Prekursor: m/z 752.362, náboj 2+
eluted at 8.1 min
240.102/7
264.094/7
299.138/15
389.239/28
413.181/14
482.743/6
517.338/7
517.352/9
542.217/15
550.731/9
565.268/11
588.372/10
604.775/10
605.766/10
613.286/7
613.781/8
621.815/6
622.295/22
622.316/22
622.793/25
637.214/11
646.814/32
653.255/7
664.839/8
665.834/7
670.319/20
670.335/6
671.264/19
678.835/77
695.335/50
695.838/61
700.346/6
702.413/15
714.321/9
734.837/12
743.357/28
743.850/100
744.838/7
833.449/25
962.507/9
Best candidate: NPSNEEMNAKKIE
Match confidence: secure, 99%
PTMs: none
Formula: C61H102N18O24S
Explained intensity: 78%
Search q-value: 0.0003
From protein: Myosin light chain 1/3, skeletal muscle isoform (Myl1, P05977)
Protein's organism: Mus musculus
Measured neutral mass: 1502.709 Da
Fragment ions: {"299.138": "b(3)", "389.239": "y(3)", "413.181": "b(4)", "517.338": "y(4)", "542.217": "b(5)", "588.372": "y(5)", "613.286": "b(11)-18^2", "613.781": "b(11)-17^2", "622.295": "b(11)^2", "622.793": "b(11)^2 13C", "646.814": "y(11)^2", "653.255": "b(6)-18", "670.319": "b(12)-17^2", "671.264": "b(6)", "678.835": "b(12)^2", "695.335": "y(12)^2", "695.838": "y(12)^2 13C", "702.413": "y(6)", "743.357": "p-18^2", "743.850": "p-17^2", "833.449": "y(7)", "962.507": "y(8)"}

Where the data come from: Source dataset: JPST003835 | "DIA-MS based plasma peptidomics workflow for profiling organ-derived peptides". The sample was sourced from Mus musculus. Digestion protocol: none (no protease). Instrument of acquisition: timsTOF HT.